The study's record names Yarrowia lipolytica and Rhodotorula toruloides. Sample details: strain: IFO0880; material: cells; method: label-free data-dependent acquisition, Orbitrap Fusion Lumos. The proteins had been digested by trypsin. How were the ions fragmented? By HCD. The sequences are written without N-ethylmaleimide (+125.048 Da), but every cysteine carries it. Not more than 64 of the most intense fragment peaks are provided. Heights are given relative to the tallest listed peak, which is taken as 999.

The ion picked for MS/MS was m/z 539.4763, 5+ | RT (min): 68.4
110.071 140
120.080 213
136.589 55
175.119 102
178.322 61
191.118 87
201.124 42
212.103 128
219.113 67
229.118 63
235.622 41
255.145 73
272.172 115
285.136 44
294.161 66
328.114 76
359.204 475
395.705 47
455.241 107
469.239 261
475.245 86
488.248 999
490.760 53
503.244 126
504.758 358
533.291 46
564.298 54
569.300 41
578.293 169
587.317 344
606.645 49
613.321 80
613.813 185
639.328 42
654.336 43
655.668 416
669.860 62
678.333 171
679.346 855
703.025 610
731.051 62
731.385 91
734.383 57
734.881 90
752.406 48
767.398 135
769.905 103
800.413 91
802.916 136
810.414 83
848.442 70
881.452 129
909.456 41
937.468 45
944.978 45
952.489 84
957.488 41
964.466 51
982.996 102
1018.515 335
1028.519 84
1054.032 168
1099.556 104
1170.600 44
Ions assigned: 175.119 y(1), 272.172 y(2), 136.589 y(2)^2, 359.204 y(3), 488.248 y(4), 587.317 y(5), 294.161 y(5)^2, 613.321 y(12)^2, 669.860 y(13)^2, 734.383 y(14)^2, 769.905 y(15)^2, 731.051 y(21)^3, 219.113 b(2), 503.244 b(4), 800.413 b(7), 937.468 b(8), 469.239 b(8)^2, 504.758 b(9)^2, 578.293 b(10)^2, 613.813 b(11)^2, 678.333 b(12)^2, 734.881 b(13)^2, 848.442 b(15)^2, 982.996 b(18)^2, 655.668 b(18)^3, 1018.515 b(19)^2, 679.346 b(19)^3, 1054.032 b(20)^2, 703.025 b(20)^3, 255.145 y(2)-17, 235.622 y(4)-18^2, 569.300 y(5)-18, 191.118 a(2), 475.245 a(4), 201.124 internal-SL, 229.118 internal-VE, 285.136 internal-FH, 110.071 immonium H, 120.080 immonium F, 731.385 y(21)^3 iso1
Likeliest peptide: FAFHPSLHAFAEIARPGDAAVESPR (0.99)
Modified residues: none; Calculated mass: 2692.3510 Da; Mass error: -2.2 ppm; Intensity explained: 81%; Bonds covered: 17 of 24; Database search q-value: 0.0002; Protein: ZZ-type domain-containing protein (FGENESH: predicted gene_8.162, A0A0K3CMQ8); Position in protein: 303-327; Neutral mass: 2692.345 Da; Stretches of unproven order: F1-A2, F3-H4, P5-L7, A14-R15, P16-D18